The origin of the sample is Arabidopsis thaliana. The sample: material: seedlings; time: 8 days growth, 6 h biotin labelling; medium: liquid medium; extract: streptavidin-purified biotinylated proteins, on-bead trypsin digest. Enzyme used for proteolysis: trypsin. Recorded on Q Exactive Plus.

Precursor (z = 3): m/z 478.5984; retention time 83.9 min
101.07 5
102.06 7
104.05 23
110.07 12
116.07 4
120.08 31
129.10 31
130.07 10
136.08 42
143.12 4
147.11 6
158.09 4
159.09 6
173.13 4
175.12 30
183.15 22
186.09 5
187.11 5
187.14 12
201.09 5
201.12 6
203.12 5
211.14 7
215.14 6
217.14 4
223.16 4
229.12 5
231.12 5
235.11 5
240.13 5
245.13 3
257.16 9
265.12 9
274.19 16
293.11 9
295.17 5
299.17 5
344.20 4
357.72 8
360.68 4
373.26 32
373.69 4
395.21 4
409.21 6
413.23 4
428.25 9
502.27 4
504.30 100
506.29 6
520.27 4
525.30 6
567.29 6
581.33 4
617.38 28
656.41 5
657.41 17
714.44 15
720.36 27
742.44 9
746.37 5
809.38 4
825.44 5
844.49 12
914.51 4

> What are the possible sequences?
YEKVEAPIMVVR
Certainty: near certain

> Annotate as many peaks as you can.
102.06 (imm E) | 104.05 (imm M) | 136.08 (imm Y) | 158.09 (y1-17) | 175.12 (y1) | 183.15 (internal PI-28) | 201.09 (internal EA) | 201.12 (internal VE-28) | 203.12 (internal MV-28) | 211.14 (internal PI) | 229.12 (internal VE) | 231.12 (internal MV) | 257.16 (y2-17) | 265.12 (a2) | 274.19 (y2) | 293.11 (b2) | 357.72 (y6^2) | 360.68 (b6^2) | 373.26 (y3) | 409.21 (b7^2) | 428.25 (internal KVEA) | 502.27 (b4-18) | 504.30 (y4) | 520.27 (b4) | 617.38 (y5) | 714.44 (y6) | 720.36 (b6) | 914.51 (y8)

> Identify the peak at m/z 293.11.
The peak at m/z 293.11 is assigned to b2, which represents the first 2 residues (YE), charge 1+.

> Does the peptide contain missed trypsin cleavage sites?
missed=1; after K3.

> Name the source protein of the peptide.
Protein-tyrosine-phosphatase MKP1 (MKP1, Q9C5S1), residues 369 to 380 (other genes whose proteins hold it: 4).

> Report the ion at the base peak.
The ion observed at m/z 504.30 is y4. It represents the last 4 residues (MVVR), charge 1+.